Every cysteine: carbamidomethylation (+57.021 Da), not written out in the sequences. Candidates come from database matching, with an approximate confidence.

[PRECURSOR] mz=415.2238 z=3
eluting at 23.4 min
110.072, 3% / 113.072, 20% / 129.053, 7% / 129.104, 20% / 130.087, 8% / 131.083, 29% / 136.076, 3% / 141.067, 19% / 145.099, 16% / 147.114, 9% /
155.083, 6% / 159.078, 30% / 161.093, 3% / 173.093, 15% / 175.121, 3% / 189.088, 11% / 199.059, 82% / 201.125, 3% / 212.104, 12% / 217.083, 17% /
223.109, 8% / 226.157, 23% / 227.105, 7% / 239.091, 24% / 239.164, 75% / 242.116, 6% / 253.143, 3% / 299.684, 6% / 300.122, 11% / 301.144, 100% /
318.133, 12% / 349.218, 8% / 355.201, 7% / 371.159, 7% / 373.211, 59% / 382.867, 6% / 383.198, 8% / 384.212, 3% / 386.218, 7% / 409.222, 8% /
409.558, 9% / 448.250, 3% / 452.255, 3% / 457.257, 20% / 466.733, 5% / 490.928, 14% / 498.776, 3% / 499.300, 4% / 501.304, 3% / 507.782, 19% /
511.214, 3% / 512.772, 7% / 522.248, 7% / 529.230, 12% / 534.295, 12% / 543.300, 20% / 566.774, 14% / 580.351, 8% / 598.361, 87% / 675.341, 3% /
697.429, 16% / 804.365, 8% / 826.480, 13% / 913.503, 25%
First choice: GTATSEVPKPEK
Conf.: 0.99
Could also be: n/a
Mods: none
Elemental formula: C53H90N14O20
Calculated mass: 1242.6456 Da
Precursor mass error: +3.2 ppm
Intensity explained: 58%
Backbone bonds with an ion: 9 of 11
From protein: Probable N-acetyltransferase 16 (NAT16, Q8N8M0)
Residues: 8-19
Taxon: Homo sapiens
Neutral mass: 1242.650 Da
Peaks accounted for:
110.072, 3% none / 113.072, 20% none / 129.053, 7% none / 129.104, 20% y1-H2O / 130.087, 8% y1-NH3 / 131.083, 29% a2 / 136.076, 3% none / 141.067, 19% b2-H2O / 145.099, 16% TA-CO internal / 147.114, 9% y1 /
155.083, 6% TA-H2O internal / 159.078, 30% b2 / 161.093, 3% TS-CO internal / 173.093, 15% TA internal / 175.121, 3% none / 189.088, 11% TS internal / 199.059, 82% none / 201.125, 3% none / 212.104, 12% b3-H2O / 217.083, 17% SE internal /
223.109, 8% none / 226.157, 23% PK internal / 227.105, 7% PE internal / 239.091, 24% none / 239.164, 75% none / 242.116, 6% none / 253.143, 3% none / 299.684, 6% y5++ / 300.122, 11% TSE-H2O internal / 301.144, 100% none /
318.133, 12% TSE internal / 349.218, 8% y6++ / 355.201, 7% y3-H2O / 371.159, 7% none / 373.211, 59% y3 / 382.867, 6% none / 383.198, 8% none / 384.212, 3% none / 386.218, 7% none / 409.222, 8% prec-H2O+++ /
409.558, 9% prec-H2O+++ M+1 / 448.250, 3% y8-H2O++ / 452.255, 3% PKPE internal / 457.257, 20% y8++ / 466.733, 5% none / 490.928, 14% none / 498.776, 3% y9-H2O++ / 499.300, 4% none / 501.304, 3% y4 / 507.782, 19% y9++ /
511.214, 3% none / 512.772, 7% none / 522.248, 7% none / 529.230, 12% b6-H2O / 534.295, 12% y10-H2O++ / 543.300, 20% y10++ / 566.774, 14% none / 580.351, 8% y5-H2O / 598.361, 87% y5 / 675.341, 3% none /
697.429, 16% y6 / 804.365, 8% none / 826.480, 13% y7 / 913.503, 25% y8

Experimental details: The sample was sourced from Homo sapiens. MS2 fragmentation method: HCD.